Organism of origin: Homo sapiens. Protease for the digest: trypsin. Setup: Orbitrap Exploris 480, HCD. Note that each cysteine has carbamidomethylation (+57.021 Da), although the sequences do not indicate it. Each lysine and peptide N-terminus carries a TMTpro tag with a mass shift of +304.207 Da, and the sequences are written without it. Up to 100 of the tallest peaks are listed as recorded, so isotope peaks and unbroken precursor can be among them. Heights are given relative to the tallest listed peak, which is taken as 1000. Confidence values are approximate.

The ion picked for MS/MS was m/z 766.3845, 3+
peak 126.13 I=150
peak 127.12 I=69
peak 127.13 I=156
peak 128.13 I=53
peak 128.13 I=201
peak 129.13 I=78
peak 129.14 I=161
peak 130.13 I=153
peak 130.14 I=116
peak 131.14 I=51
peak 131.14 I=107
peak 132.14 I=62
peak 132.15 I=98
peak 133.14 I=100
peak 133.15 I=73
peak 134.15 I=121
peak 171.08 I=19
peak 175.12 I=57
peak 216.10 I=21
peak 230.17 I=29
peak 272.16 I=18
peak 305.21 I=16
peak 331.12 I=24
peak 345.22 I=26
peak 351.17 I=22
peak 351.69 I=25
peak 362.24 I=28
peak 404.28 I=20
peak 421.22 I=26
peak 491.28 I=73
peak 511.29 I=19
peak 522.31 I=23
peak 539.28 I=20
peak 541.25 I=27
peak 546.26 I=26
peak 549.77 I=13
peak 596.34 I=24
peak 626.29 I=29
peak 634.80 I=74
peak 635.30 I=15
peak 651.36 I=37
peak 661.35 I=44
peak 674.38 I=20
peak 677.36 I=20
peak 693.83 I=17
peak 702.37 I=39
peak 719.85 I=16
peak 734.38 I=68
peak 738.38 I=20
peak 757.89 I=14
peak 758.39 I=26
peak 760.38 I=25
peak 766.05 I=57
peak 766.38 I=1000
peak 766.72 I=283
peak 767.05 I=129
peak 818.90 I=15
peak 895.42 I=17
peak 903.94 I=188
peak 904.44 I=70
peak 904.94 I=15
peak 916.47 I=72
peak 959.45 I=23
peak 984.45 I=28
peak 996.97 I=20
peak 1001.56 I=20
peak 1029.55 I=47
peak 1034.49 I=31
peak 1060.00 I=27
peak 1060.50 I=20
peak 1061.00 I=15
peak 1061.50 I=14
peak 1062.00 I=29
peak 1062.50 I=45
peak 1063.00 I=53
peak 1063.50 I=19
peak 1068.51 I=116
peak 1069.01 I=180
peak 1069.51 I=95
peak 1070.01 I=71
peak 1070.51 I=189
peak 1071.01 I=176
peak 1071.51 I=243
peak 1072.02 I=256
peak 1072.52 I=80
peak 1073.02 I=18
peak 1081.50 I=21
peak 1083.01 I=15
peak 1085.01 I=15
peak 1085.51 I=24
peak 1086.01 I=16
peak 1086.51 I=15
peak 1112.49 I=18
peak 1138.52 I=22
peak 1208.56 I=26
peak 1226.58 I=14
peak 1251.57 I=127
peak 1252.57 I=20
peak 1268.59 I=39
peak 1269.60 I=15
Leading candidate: GEP[Oxidation]GPTGLP[Oxidation]GPP[Oxidation]GERGGP[Oxidation]GSR (0.75)
Precursor neutral mass: 2296.132 Da
Ion assignments: 175.12 [y1], 546.26 [y6], 702.37 [y7], 351.69 [y7^2], 549.77 [y11^2], 1268.59 [y13], 634.80 [y13^2], 719.85 [y15^2], 818.90 [y17^2], 903.94 [y19^2], 362.24 [b1], 491.28 [b2], 661.35 [b4], 916.47 [b7], 1029.55 [b8], 984.45 [y10-NH3], 1081.50 [y11-NH3], 541.25 [y11-NH3^2], 1138.52 [y12-NH3], 1251.57 [y13-NH3], 626.29 [y13-NH3^2], 895.42 [y19-NH3^2], 959.45 [y20-H2O^2], 1001.56 [a8], 760.38 [prec-H2O^3], 766.38 [prec^3], 171.08 [int(P[Oxidation]G)], 272.16 [int(TGL)], 539.28 [int(P[Oxidation]GPTGL)], 305.21 [tag ion], 126.13 [reporter ion], 127.12 [reporter ion], 127.13 [reporter ion], 128.13 [reporter ion], 128.13 [reporter ion], 129.13 [reporter ion], 129.14 [reporter ion], 130.13 [reporter ion], 130.14 [reporter ion], 131.14 [reporter ion], 131.14 [reporter ion], 132.14 [reporter ion], 132.15 [reporter ion], 133.14 [reporter ion], 133.15 [reporter ion], 134.15 [reporter ion], 635.30 [y13^2 isotope], 766.72 [prec^3 isotope], 767.05 [prec^3 2nd isotope], 904.44 [y19^2 isotope], 904.94 [y19^2 2nd isotope], 1252.57 [y13-NH3 isotope], 1269.60 [y13 isotope]